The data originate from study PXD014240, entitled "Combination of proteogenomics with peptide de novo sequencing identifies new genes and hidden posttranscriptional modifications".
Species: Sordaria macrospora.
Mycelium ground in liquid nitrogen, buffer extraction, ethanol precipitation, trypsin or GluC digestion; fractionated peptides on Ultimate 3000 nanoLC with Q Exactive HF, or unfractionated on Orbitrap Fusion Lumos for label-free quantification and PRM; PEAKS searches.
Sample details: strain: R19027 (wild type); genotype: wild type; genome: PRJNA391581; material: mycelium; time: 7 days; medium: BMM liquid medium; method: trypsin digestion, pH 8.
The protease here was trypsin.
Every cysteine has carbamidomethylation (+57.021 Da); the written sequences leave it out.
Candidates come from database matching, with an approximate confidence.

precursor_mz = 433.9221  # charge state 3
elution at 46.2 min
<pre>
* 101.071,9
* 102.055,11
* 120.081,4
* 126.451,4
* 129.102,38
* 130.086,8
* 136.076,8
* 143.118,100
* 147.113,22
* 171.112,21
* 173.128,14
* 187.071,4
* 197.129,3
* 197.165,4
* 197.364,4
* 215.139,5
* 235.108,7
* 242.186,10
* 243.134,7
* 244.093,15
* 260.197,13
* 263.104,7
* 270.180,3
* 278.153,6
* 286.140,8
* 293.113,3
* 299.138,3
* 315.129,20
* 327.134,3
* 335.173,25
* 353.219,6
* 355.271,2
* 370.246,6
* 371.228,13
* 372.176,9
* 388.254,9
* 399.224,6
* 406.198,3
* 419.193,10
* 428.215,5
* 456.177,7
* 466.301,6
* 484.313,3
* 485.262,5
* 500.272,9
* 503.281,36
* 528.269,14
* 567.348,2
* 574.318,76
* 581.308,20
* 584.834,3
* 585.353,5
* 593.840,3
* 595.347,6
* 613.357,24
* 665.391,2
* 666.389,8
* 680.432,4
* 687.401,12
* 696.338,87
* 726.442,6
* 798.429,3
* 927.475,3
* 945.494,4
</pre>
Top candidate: IKIQ(deam)ELADQIK [0.99]
Theoretical neutral mass: 1298.7446 Da | Matched intensity: 47% | Bond coverage: 10 of 10 | Protein match: 5-oxoprolinase (SMACR_03136, A0A8S8ZXX1) | Residues: 456-466 | Order not shown by the fragments: none
What each peak is: Imm-Q = 101.071 | Imm-E = 102.055 | y1-H2O = 129.102 | y1-NH3 = 130.086 | y1 = 147.113 | b2 = 242.186 | y2 = 260.197 | int(ADQ) = 315.129 | b3 = 355.271 | y3-H2O = 370.246 | y3-NH3 = 371.228 | int(IQ(deam)E) = 372.176 | y3 = 388.254 | int(LADQ) = 428.215 | b4-H2O = 466.301 | b4 = 484.313 | int(IQ(deam)EL) = 485.262 | int(KIQ(deam)E) = 500.272 | y4 = 503.281 | y5 = 574.318 | y10-H2O^2+ = 584.834 | y10^2+ = 593.840 | b5-H2O = 595.347 | b5 = 613.357 | y6 = 687.401 | b6 = 726.442 | y7-H2O = 798.429 | y8-H2O = 927.475 | y8 = 945.494